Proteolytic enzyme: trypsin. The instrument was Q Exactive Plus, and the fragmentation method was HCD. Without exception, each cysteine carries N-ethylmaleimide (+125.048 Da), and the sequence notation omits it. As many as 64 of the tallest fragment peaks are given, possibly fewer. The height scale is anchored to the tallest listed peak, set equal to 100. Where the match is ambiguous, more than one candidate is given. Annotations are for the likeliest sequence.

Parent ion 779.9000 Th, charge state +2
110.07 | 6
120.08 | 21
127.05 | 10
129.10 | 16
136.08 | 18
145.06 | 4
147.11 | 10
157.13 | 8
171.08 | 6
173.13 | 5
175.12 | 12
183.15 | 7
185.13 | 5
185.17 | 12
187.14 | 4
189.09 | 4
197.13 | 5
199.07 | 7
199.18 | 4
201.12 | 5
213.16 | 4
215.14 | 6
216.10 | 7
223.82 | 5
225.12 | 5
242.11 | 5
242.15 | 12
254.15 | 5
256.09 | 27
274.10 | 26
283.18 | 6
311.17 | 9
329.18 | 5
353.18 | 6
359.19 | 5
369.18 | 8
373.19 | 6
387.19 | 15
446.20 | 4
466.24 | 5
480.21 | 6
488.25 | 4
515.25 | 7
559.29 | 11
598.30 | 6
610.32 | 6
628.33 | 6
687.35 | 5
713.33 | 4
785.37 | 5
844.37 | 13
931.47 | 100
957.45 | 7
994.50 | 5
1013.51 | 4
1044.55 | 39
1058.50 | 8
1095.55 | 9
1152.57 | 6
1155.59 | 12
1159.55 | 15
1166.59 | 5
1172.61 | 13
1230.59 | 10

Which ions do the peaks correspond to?
120.08 (Imm-F), 127.05 (b2-H2O), 129.10 (y1-H2O), 145.06 (b2), 147.11 (y1), 242.15 (internal-LQ), 256.09 (b3-H2O), 274.10 (b3), 359.19 (a4), 369.18 (b4-H2O), 373.19 (internal-PFQ), 387.19 (b4), 466.24 (y7++), 488.25 (y3), 515.25 (b5), 559.29 (y4), 610.32 (b6-H2O), 628.33 (b6), 687.35 (y5), 785.37 (internal-PFQACL), 931.47 (y7), 1044.55 (y8), 1155.59 (y9-NH3), 1172.61 (y9)

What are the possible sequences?
GSELQLPFQACLK - secure, 99%

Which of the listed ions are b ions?
b2, b3, b4, b5 and b6.

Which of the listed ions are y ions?
y1, y3, y4, y5, y7, y8 and y9.